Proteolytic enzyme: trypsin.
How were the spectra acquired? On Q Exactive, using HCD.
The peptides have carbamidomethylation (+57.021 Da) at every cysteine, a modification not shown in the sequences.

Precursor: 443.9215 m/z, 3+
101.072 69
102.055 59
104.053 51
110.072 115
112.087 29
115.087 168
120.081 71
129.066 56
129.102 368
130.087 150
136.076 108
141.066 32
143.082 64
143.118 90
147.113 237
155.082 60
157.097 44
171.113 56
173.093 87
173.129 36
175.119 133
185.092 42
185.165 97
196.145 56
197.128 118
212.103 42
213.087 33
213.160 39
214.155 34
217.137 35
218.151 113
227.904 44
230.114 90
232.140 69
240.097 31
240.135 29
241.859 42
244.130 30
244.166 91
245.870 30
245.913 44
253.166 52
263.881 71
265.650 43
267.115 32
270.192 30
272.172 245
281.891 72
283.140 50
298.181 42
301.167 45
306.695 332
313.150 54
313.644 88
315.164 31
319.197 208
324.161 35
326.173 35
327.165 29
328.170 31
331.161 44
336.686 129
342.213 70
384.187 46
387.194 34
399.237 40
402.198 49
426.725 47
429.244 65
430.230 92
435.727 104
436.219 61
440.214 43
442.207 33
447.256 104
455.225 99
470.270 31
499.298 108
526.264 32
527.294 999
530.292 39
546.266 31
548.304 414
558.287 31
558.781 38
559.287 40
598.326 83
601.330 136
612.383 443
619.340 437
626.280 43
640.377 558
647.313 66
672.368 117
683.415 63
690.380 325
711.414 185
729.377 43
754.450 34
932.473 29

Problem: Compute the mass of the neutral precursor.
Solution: The calculation (m/z − 1.00728) × 3 returns 1328.743 Da.

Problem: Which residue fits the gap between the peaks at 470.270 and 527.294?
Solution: Difference 57.024, in line with glycine (G) (residue mass 57.021).

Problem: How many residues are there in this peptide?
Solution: It contains 13 residues.

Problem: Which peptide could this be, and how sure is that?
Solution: LREAGIAATQTAK
Match confidence: 0.99

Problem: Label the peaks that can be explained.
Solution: 147.11 is y1 | 218.15 is y2 | 319.20 is y3 | 447.26 is y4 | 548.30 is y5 | 619.34 is y6 | 690.38 is y7 | 270.19 is b2 | 399.24 is b3 | 470.27 is b4 | 527.29 is b5 | 640.38 is b6 | 711.41 is b7 | 129.10 is y1-H2O | 130.09 is y1-NH3 | 429.24 is y4-H2O | 430.23 is y4-NH3 | 530.29 is y5-H2O | 265.65 is y5-H2O(2+) | 601.33 is y6-H2O | 301.17 is y6-H2O(2+) | 672.37 is y7-H2O | 336.69 is y7-H2O(2+) | 253.17 is b2-NH3 | 499.30 is a5 | 612.38 is a6 | 115.09 is int. AA-CO | 129.07 is int. AG | 143.08 is int. AA | 143.12 is int. GI-CO | 155.08 is int. AT-H2O | 171.11 is int. GI | 173.09 is int. AT | 212.10 is int. TQ-H2O | 230.11 is int. TQ | 244.13 is int. AAT | 313.15 is int. TQT-H2O | 331.16 is int. TQT | 402.20 is int. ATQT | 101.07 is immonium Q | 102.06 is immonium E | 112.09 is immonium R-NH3

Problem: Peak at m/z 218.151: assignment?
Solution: m/z 218.151 is assigned as y2, that is, the last 2 residues (AK), charge 1+.

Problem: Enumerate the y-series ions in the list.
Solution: y1, y2, y3, y4, y5, y6 and y7.

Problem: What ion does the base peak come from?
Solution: m/z 527.294 corresponds to b5, i.e. the first 5 residues (LREAG), charge 1+.